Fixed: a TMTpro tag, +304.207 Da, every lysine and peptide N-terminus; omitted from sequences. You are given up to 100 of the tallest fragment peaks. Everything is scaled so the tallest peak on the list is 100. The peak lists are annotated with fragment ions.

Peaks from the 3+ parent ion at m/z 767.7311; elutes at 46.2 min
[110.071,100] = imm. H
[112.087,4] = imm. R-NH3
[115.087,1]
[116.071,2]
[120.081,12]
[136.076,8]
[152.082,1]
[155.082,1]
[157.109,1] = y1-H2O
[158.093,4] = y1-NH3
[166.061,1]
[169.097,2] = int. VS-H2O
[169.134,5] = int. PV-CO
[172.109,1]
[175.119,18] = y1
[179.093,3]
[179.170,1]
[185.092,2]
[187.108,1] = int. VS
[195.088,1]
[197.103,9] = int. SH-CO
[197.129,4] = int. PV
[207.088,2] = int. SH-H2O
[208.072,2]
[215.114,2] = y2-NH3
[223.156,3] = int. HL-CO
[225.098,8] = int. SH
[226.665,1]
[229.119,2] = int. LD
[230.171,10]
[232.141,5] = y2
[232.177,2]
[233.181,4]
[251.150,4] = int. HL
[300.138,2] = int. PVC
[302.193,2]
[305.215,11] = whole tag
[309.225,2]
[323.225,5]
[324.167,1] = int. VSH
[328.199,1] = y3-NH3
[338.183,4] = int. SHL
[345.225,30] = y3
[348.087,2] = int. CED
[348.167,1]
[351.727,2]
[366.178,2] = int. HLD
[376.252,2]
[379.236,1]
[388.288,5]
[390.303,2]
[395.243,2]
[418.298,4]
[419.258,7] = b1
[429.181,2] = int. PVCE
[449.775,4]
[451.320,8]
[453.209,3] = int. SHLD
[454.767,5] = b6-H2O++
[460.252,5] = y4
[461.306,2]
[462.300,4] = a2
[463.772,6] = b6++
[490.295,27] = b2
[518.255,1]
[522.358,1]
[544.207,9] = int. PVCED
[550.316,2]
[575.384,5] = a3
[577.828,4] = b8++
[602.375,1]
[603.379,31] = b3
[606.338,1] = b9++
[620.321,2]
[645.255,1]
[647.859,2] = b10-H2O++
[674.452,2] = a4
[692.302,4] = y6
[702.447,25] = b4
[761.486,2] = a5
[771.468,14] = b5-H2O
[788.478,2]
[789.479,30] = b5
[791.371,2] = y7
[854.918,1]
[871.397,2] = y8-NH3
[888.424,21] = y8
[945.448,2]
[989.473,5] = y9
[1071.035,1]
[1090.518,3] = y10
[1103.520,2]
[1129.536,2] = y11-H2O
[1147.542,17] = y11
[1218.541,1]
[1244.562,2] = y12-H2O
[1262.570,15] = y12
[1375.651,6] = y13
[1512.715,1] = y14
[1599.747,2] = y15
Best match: NALVSHLDGTTPVCEDIGR - 99%
Mods: only the fixed ones
Error: -1.8 ppm
Matched intensity: 81%
Backbone bonds with an ion: 17 of 18
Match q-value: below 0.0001
Organism: Homo sapiens
Measured neutral mass: 2300.171 Da

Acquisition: Sample from Homo sapiens. The protein sample was treated with trypsin for digestion. MS instrument: Orbitrap Exploris 480 | fragmentation: HCD.